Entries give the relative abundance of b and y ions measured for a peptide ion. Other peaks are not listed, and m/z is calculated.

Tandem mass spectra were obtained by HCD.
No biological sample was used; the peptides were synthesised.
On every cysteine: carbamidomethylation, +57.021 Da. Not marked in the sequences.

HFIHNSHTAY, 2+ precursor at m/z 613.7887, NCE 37
182.081 19 y1
285.135 100 b2
398.219 27 b3
437.209 16 b7(2+)
487.733 12 b8(2+)
535.278 11 b4
649.320 10 b5
736.353 26 b6
829.359 21 y7

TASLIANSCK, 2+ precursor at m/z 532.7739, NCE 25
147.113 3 y1
173.092 77 b2
260.124 30 b3
307.143 5 y2
346.673 7 y6(2+)
373.208 25 b4
394.175 9 y3
403.215 3 y7(2+)
446.731 14 y8(2+)
482.250 2 y9(2+)
486.292 12 b5
508.218 25 y4
557.329 3 b6
579.255 100 y5
671.372 1 b7
692.340 94 y6
758.404 1 b8
805.424 25 y7
892.456 100 y8
918.435 1 b9
963.493 4 y9

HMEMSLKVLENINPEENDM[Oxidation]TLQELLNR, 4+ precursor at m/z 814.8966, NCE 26
175.119 12 y1
269.107 10 b2
289.162 34 y2
386.719 5 y6(2+)
398.149 3 b3
402.246 32 y3
443.261 4 y7(2+)
478.738 3 b8(2+)
493.785 1 y8(2+)
513.927 1 b13(3+)
515.330 24 y4
529.190 2 b4
535.280 5 b9(2+)
546.278 1 b14(3+)
567.303 4 y9(2+)
589.292 2 b15(3+)
599.802 6 b10(2+)
616.222 2 b5
624.816 1 y10(2+)
632.306 1 b16(3+)
644.373 38 y5
656.823 7 b11(2+)
681.838 2 y11(2+)
708.663 6 b18(3+)
713.365 18 b12(2+)
729.306 6 b6
746.359 2 y12(2+)
757.674 3 b19(3+)
770.387 54 b13(2+)
772.431 100 y6
791.357 5 b20(3+)
810.880 16 y13(2+)
818.913 3 b14(2+)
857.401 3 b7
859.407 5 y14(2+)
883.434 11 b15(2+)
885.515 18 y7
914.752 3 b23(3+)
947.956 7 b16(2+)
956.469 2 b8
986.563 14 y8
1004.977 5 b17(2+)
1062.490 9 b18(2+)
1069.553 3 b9
1133.598 4 y9
1136.008 3 b19(2+)
1186.532 4 b20(2+)
1198.596 2 b10
1243.074 2 b21(2+)
1248.625 3 y10
1362.668 2 y11
1425.723 2 b12
1491.711 2 y12
1539.766 3 b13
1541.730 2 b26(2+)

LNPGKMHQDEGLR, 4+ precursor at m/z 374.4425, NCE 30
175.119 68 y1
228.134 21 b2
288.203 18 y2
345.224 58 y3
359.180 3 y6(2+)
423.212 100 y11(3+)
427.709 30 y7(2+)
474.267 45 y4
493.230 25 y8(2+)
557.277 14 y9(2+)
585.788 89 y10(2+)
589.294 41 y5
634.314 44 y11(2+)
717.353 40 y6
854.411 24 y7
985.452 11 y8

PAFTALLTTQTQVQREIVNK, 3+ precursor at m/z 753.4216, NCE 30
147.113 12 y1
169.097 100 b2
261.156 41 y2
316.166 40 b3
360.224 20 y3
417.213 18 b4
473.308 6 y4
488.250 25 b5
493.293 1 y8(2+)
557.322 2 y9(2+)
601.334 21 b6
607.846 3 y10(2+)
671.875 6 y11(2+)
714.419 9 b7
722.399 16 y12(2+)
758.452 7 y6
772.923 41 y13(2+)
815.466 3 b8
829.465 45 y14(2+)
886.007 47 y15(2+)
886.510 45 y7
893.478 4 b16(2+)
921.526 38 y16(2+)
950.020 4 b17(2+)
972.050 37 y17(2+)
985.579 7 y8
1045.584 46 y18(2+)
1081.102 22 y19(2+)
1113.637 4 y9
1214.685 8 y10
1342.744 4 y11
1443.791 5 y12
1544.839 7 y13
1657.923 2 y14

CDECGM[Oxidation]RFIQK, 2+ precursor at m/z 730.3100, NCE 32
147.113 86 y1
275.171 51 y2
276.065 100 b2
388.255 13 y3
405.107 96 b3
463.152 17 b7(2+)
528.260 16 y8(2+)
535.324 11 y4
536.686 16 b8(2+)
592.781 42 y9(2+)
691.425 15 y5
895.482 15 y7
1072.365 22 b8
1185.449 63 b9
1313.507 22 b10

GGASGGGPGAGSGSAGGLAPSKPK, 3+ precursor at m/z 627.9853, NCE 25
115.050 6 b2
186.087 17 b3
273.119 17 b4
330.141 11 b5
387.162 8 b6
444.184 8 b7
541.237 9 b8
556.345 18 y5
607.330 20 y14(2+)
669.295 9 b10
719.886 73 y17(2+)
726.317 8 b11
748.397 31 y18(2+)
776.908 54 y19(2+)
805.418 100 y20(2+)
848.934 44 y21(2+)

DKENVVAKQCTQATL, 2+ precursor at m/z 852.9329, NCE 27
233.150 12 y2
244.129 9 b2
373.172 16 b3
432.245 7 y4
487.215 17 b4
586.283 36 b5
637.314 12 b11(2+)
685.352 41 b6
701.343 24 b12(2+)
736.862 53 b13(2+)
756.389 37 b7
787.386 100 b14(2+)
795.419 70 y14(2+)
821.382 8 y7
884.484 15 b8
949.477 23 y8
1012.542 10 b9
1020.514 34 y9
1119.583 35 y10

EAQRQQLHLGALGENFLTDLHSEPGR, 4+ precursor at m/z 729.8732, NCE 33
175.119 18 y1
201.087 3 b2
232.140 4 y2
329.193 84 y3
341.667 50 y6(2+)
371.186 9 b6(2+)
398.209 29 y7(2+)
427.728 7 b7(2+)
455.723 11 y8(2+)
458.236 22 y4
485.247 4 b4
496.257 100 b8(2+)
506.246 16 y9(2+)
545.268 97 y5
552.799 30 b9(2+)
562.788 7 y10(2+)
581.310 39 b10(2+)
598.308 5 b16(3+)
616.828 51 b11(2+)
636.003 11 b17(3+)
636.323 11 y11(2+)
673.370 28 b12(2+)
682.327 75 y6
688.348 11 y19(3+)
693.344 14 y12(2+)
701.881 19 b13(2+)
741.364 20 b6
766.402 37 b14(2+)
786.376 26 y14(2+)
791.408 4 b21(3+)
795.411 30 y7
820.419 4 b22(3+)
823.424 91 b15(2+)
842.918 13 y15(2+)
854.448 58 b7
863.433 4 b23(3+)
863.449 4 y23(3+)
878.437 10 y16(2+)
896.958 39 b16(2+)
906.947 23 y17(2+)
910.438 30 y8
953.500 22 b17(2+)
963.489 18 y18(2+)
991.507 18 b8
1011.485 50 y9
1061.537 29 b19(2+)
1104.591 8 b9
1118.079 5 b20(2+)
1124.569 17 y10
1161.612 3 b10
1271.638 6 y11
1385.681 4 y12
1571.745 4 y14

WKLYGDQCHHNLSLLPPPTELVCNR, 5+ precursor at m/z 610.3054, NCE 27
175.119 5 y1
225.100 3 y3(2+)
274.634 15 y4(2+)
289.162 9 y2
315.182 10 b2
331.176 7 y5(2+)
382.192 2 b6(2+)
428.266 4 b3
449.193 96 y3
480.547 15 b11(3+)
494.748 3 y8(2+)
518.242 24 b12(3+)
543.274 12 y9(2+)
547.253 37 b13(3+)
548.261 100 y4
584.947 37 b14(3+)
591.800 25 y10(2+)
622.642 81 b15(3+)
654.993 20 b16(3+)
661.345 52 y5
687.344 8 b17(3+)
720.317 15 b11(2+)
763.377 7 b6
776.859 14 b12(2+)
790.388 38 y6
820.375 28 b13(2+)
876.917 77 b14(2+)
891.435 23 y7
891.436 23 b7
920.453 5 b23(3+)
933.459 78 b15(2+)
981.986 12 b16(2+)
988.488 18 y8
1194.084 3 b20(2+)

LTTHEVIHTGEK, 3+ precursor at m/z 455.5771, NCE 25
147.113 70 y1
215.139 31 b2
333.177 8 y3
453.246 10 b4
456.743 15 y8(2+)
466.253 9 b8(2+)
525.272 60 y9(2+)
571.283 31 y5
575.796 100 y10(2+)
582.288 20 b5
609.809 30 b11(2+)
626.320 84 y11(2+)
681.357 14 b6
684.367 12 y6
912.479 11 y8

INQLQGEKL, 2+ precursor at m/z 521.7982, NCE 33
132.102 7 y1
228.134 43 b2
260.197 39 y2
356.193 47 b3
389.239 5 y3
408.235 5 y7(2+)
446.261 52 y4
465.256 3 y8(2+)
469.277 7 b4
574.320 36 y5
687.404 59 y6
815.462 52 y7
911.495 4 b8
929.505 100 y8

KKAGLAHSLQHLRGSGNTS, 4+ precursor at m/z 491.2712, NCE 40
106.050 53 y1
129.102 100 b2(2+)
207.098 21 y2
257.197 11 b2
328.234 5 b3
353.722 5 b7(2+)
397.238 8 b8(2+)
498.340 3 b5
517.809 6 b10(2+)
547.981 9 b16(3+)
569.377 6 b6
585.305 10 y11(2+)
585.996 11 b17(3+)
706.436 2 b7
793.468 3 b8
821.468 6 b16(2+)
878.490 12 b17(2+)
1034.611 2 b10

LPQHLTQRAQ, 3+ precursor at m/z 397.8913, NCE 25
147.076 1 y1
211.144 1 b2
218.114 1 y2
238.634 1 b4(2+)
251.640 1 y4(2+)
295.176 1 b5(2+)
302.164 1 y5(2+)
339.203 1 b3
345.700 1 b6(2+)
358.706 1 y6(2+)
374.215 2 y3
409.730 1 b7(2+)
427.236 14 y7(2+)
476.262 5 b4
487.780 1 b8(2+)
491.265 5 y8(2+)
502.273 6 y4
539.791 100 y9(2+)
589.346 1 b5
603.321 12 y5
716.405 7 y6
853.464 9 y7
981.522 1 y8